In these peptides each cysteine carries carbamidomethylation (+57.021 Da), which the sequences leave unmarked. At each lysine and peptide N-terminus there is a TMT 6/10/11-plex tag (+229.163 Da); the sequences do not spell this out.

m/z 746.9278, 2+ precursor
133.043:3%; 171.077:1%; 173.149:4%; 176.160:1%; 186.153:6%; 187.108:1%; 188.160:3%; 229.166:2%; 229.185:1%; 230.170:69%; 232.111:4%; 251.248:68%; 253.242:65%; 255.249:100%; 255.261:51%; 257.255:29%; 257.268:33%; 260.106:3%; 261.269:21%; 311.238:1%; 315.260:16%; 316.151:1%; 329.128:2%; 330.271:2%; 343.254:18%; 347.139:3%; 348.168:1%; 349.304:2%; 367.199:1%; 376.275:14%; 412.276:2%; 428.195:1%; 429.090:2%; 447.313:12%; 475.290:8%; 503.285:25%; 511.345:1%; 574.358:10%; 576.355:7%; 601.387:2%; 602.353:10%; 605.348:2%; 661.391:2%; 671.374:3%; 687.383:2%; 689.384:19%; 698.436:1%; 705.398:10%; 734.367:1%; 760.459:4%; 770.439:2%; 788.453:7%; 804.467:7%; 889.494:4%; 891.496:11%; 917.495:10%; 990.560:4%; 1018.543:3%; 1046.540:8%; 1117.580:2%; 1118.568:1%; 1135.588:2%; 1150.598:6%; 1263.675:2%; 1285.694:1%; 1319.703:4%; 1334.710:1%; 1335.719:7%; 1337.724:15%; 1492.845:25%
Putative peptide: LCVSVEEAK (firm, 99%)
PTMs: only the fixed ones
Calculated monoisotopic mass: 1491.8373 Da
Precursor error: +2.5 ppm
Intensity explained: 42%
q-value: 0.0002
Precursor neutral mass: 1491.841 Da
Order taken from the database: none
Ion assignments: 133.043: imm(C(cam)), 230.170: cleaved tag, 315.260: a1, 316.151: SVE internal, 329.128: CVS-18 internal, 343.254: b1, 347.139: CVS internal, 376.275: y1, 447.313: y2, 475.290: a2, 503.285: b2, 574.358: a3, 576.355: y3, 602.353: b3, 661.391: a4, 671.374: b4-18, 687.383: y4-18, 689.384: b4, 705.398: y4, 760.459: a5, 770.439: b5-18, 788.453: b5, 804.467: y5, 891.496: y6, 917.495: b6, 990.560: y7, 1018.543: a7, 1046.540: b7, 1117.580: b8, 1150.598: y8, 1492.845: precursor

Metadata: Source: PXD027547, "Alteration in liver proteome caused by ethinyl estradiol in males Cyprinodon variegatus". This sample is of Cyprinodon variegatus origin. Experimental condition: run type: fraction series; material: liver; sex: male; TMT mix: 5 ethinyl estradiol 100 ng/L pools and 5 solvent control (DMSO) pools; time: 7 days exposure. Proteins were proteolysed with trypsin. For these measurements the instrument was LTQ Orbitrap Elite.